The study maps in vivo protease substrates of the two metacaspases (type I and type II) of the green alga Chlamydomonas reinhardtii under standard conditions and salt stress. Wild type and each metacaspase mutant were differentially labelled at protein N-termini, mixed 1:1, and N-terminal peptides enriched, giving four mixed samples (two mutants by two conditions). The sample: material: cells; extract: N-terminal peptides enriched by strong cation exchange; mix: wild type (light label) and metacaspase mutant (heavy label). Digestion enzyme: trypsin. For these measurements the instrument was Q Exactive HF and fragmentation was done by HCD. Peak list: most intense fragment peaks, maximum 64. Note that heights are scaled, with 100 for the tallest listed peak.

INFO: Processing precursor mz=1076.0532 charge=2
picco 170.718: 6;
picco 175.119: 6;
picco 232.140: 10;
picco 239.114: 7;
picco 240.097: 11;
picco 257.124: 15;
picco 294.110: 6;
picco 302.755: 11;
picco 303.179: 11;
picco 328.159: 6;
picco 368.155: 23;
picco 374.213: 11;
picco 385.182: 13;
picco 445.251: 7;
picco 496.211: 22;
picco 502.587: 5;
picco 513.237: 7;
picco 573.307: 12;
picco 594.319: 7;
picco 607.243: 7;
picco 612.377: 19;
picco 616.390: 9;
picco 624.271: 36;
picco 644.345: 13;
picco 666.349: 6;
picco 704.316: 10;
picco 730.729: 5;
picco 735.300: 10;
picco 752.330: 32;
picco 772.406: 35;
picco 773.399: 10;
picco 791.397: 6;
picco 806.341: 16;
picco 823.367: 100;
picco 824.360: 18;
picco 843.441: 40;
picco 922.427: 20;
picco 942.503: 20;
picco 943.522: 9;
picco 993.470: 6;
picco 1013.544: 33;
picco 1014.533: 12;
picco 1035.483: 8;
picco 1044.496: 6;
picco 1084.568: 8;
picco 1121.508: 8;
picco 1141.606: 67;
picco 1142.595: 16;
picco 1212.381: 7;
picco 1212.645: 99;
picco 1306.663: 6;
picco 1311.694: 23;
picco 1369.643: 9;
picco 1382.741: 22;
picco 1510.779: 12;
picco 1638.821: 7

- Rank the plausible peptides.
  QQQQQQAVAGAAVAGAAGAAAAGR [0.99]

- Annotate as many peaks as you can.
  175.119 y1; 232.140 y2; 239.114 b2-H2O; 240.097 b2-NH3; 257.124 b2; 303.179 y3; 328.159 int QQA; 368.155 b3-NH3; 374.213 y4; 385.182 b3; 445.251 y5; 496.211 b4-NH3; 513.237 b4; 573.307 y7; 624.271 b5-NH3; 644.345 y8; 752.330 b6-NH3; 772.406 y10; 823.367 b7-NH3; 843.441 y11; 922.427 b8-NH3; 942.503 y12; 993.470 b9-NH3; 1013.544 y13; 1084.568 y14; 1141.606 y15; 1212.645 y16; 1311.694 y17; 1382.741 y18; 1510.779 y19

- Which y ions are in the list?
  y1, y2, y3, y4, y5, y7, y8, y10, y11, y12, y13, y14, y15, y16, y17, y18 and y19.

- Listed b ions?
  b2, b3 and b4.